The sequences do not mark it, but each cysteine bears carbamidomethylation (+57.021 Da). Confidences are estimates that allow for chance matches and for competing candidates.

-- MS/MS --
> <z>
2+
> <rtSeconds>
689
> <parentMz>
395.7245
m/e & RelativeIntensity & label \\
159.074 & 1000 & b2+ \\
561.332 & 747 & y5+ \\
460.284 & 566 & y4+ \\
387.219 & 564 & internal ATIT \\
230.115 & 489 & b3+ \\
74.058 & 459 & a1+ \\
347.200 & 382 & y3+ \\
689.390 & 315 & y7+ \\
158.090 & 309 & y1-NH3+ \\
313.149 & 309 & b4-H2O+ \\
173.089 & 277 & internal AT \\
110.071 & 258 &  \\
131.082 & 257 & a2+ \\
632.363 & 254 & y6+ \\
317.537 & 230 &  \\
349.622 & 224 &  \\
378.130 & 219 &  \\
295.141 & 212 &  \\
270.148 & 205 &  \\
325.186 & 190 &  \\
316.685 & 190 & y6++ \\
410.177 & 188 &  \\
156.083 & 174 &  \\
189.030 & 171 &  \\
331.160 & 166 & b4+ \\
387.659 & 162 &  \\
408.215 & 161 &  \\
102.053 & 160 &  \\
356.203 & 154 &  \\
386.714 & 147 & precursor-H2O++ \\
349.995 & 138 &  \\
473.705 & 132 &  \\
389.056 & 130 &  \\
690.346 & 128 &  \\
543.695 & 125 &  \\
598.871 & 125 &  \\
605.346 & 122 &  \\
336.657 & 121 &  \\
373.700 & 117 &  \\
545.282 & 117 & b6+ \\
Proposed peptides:
* TGATITAR (99%)
Modifications: none; Chemical formula: C32H59N11O12; Theoretical neutral mass: 789.4345 Da; Error: -0.0 ppm; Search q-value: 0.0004; Neutral mass: 789.434 Da; Residues whose order the peaks leave open: A7-R8

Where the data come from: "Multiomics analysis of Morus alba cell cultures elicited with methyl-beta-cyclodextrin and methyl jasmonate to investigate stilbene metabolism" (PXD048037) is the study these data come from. Species: Morus alba. Sample details: material: suspension culture cells; extract: total protein, phenol extraction, tryptic digest. The protein sample was treated with trypsin for digestion. Tandem mass spectra were obtained on 6550 iFunnel Q-TOF LC/MS by means of CID fragmentation.